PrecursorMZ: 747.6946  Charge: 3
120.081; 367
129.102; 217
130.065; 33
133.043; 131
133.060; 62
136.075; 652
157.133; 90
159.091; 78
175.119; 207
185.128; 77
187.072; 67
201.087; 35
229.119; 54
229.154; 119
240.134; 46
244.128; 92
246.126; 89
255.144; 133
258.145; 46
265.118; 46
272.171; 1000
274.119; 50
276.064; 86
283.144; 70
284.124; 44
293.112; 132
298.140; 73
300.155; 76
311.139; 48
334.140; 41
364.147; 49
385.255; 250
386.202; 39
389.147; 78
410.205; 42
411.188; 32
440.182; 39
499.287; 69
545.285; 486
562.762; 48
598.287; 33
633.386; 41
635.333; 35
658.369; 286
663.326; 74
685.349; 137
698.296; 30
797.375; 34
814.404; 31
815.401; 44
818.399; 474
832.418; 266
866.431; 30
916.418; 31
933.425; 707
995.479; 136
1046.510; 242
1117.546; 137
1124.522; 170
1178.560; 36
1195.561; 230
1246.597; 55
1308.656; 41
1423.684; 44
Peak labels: y1 175.119, y2 272.171, y3 385.255, y4 545.285, y5 658.369, y6 818.399, y7 933.425, y8 1046.510, y9 1117.546, y10 1246.597, b2 258.145, b3 386.202, b4 499.287, b6 685.349, b7 832.418, b8 995.479, b9 1124.522, b9^2 562.762, b10 1195.561, b10^2 598.287, y2-NH3 255.144, b2-H2O 240.134, b7-H2O 814.404, internal AL-CO 157.133, internal AL 185.128, internal GE 187.072, internal EA 201.087, internal LD 229.119, internal C(+57.02)L-CO 246.126, internal YE-CO 265.118, internal C(+57.02)L 274.119, internal DC(+57.02) 276.064, internal FY-CO 283.144, internal YE 293.112, internal LGE 300.155, internal FY 311.139, internal GEF 334.140, internal YEA 364.147, internal LDC(+57.02) 389.147, internal EFY 440.182, imm F 120.081, imm C(cam) 133.043, imm Y 136.075
Assignment: KEQLGEFYEALDC(+57.02)LC(+57.02)IPR
Reliability: 99%
Modified residues: carbamidomethylation on C13 and carbamidomethylation on C15
Elemental formula: C98H153N25O31S2
Theoretical neutral mass: 2240.0606 Da
Precursor error: +0.6 ppm
Intensity explained: 86%
Cleavages seen: 15 of 17
Protein match: Alpha-1-acid glycoprotein 2 (ORM2, P19652)
Protein positions: 153-170
Measured neutral mass: 2240.062 Da

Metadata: The specimen is from Homo sapiens. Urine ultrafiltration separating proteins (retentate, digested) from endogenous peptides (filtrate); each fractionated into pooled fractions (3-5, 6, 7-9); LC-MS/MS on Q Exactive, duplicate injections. Conditions of this sample: material: urine; clinical group: healthy; extract: protein fraction (ultrafiltration retentate, digested); fraction: fraction 6; method: LC-MS/MS, Q Exactive. Method used for fragmentation: HCD.